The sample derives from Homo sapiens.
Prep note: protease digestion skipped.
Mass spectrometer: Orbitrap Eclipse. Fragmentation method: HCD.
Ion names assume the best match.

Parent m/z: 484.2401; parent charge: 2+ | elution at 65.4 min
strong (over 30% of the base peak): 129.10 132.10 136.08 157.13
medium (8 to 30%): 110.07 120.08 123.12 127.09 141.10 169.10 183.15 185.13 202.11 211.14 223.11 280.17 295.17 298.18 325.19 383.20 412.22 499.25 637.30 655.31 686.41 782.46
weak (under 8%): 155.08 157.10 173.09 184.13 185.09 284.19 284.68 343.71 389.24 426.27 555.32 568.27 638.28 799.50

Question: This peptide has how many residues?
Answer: Its length is 9 residues.

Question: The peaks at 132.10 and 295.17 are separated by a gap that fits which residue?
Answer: Spacing 163.07 -> tyrosine (Y), residue mass 163.06.

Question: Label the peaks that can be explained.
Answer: y1 +L = 132.10, y2 +Y = 295.17, b2 +SP = 185.09, b3 +I = 298.18, b4 +N = 412.22, b5 +S = 499.25, b3-18 = 280.17, b6-18 = 568.27, b7-18 = 655.31, a2 = 157.10, internal PI-28 = 183.15, internal PI = 211.14, internal PIN = 325.19, Imm-Y = 136.08

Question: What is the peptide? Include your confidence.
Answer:
- SPINSSSYL (prob. 0.99)

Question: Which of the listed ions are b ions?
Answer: b2, b3, b4 and b5.

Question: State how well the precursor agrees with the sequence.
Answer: Theoretical m/z 484.2402; mass error -0.2 ppm.